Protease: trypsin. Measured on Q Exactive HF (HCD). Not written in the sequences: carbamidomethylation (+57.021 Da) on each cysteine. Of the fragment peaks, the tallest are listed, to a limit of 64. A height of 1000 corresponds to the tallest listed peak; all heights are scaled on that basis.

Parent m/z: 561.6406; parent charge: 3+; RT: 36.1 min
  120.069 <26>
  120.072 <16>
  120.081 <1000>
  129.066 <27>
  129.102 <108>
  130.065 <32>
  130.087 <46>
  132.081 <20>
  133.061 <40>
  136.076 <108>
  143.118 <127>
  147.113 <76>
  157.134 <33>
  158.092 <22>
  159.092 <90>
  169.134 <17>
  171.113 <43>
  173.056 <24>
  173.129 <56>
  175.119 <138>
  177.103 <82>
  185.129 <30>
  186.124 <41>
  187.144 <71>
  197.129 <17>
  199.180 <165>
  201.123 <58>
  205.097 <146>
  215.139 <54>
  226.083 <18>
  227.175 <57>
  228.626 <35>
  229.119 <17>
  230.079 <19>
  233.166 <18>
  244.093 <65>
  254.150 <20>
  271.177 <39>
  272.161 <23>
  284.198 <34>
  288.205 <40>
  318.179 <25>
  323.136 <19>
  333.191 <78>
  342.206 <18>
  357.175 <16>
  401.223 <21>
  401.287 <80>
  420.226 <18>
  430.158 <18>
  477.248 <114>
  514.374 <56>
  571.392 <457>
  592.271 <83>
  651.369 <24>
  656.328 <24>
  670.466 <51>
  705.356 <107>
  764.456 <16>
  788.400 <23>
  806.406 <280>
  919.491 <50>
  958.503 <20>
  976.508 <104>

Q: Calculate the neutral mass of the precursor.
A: Subtract 1.00728 from the m/z and multiply the result by 3: 1681.900 Da.

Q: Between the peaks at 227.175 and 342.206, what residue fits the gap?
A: The peaks are 115.031 apart, matching aspartate (D) with residue mass 115.027.

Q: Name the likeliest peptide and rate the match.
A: LLDQGEAGDNVGLLLR (high, 99%)

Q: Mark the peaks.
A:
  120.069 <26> ?
  120.072 <16> ?
  120.081 <1000> ?
  129.066 <27> ?
  129.102 <108> ?
  130.065 <32> ?
  130.087 <46> ?
  132.081 <20> ?
  133.061 <40> ?
  136.076 <108> ?
  143.118 <127> ?
  147.113 <76> ?
  157.134 <33> ?
  158.092 <22> y1-NH3
  159.092 <90> ?
  169.134 <17> ?
  171.113 <43> ?
  173.056 <24> ?
  173.129 <56> ?
  175.119 <138> y1
  177.103 <82> ?
  185.129 <30> ?
  186.124 <41> ?
  187.144 <71> ?
  197.129 <17> ?
  199.180 <165> a2
  201.123 <58> ?
  205.097 <146> ?
  215.139 <54> ?
  226.083 <18> ?
  227.175 <57> b2
  228.626 <35> ?
  229.119 <17> ?
  230.079 <19> ?
  233.166 <18> ?
  244.093 <65> AGD internal
  254.150 <20> ?
  271.177 <39> y2-NH3
  272.161 <23> ?
  284.198 <34> GLL internal
  288.205 <40> y2
  318.179 <25> ?
  323.136 <19> ?
  333.191 <78> ?
  342.206 <18> b3
  357.175 <16> ?
  401.223 <21> ?
  401.287 <80> y3
  420.226 <18> ?
  430.158 <18> DQGE internal
  477.248 <114> ?
  514.374 <56> y4
  571.392 <457> y5
  592.271 <83> ?
  651.369 <24> ?
  656.328 <24> b6
  670.466 <51> y6
  705.356 <107> ?
  764.456 <16> ?
  788.400 <23> ?
  806.406 <280> ?
  919.491 <50> ?
  958.503 <20> ?
  976.508 <104> ?
Looks chimeric with: FGITLDGSWK (2+), giving y1 147.11, b2 205.10, y2 333.19, y3 420.23, y4 477.25, y5 592.27, y6 705.36, y7 806.41, y8 919.49, y9 976.51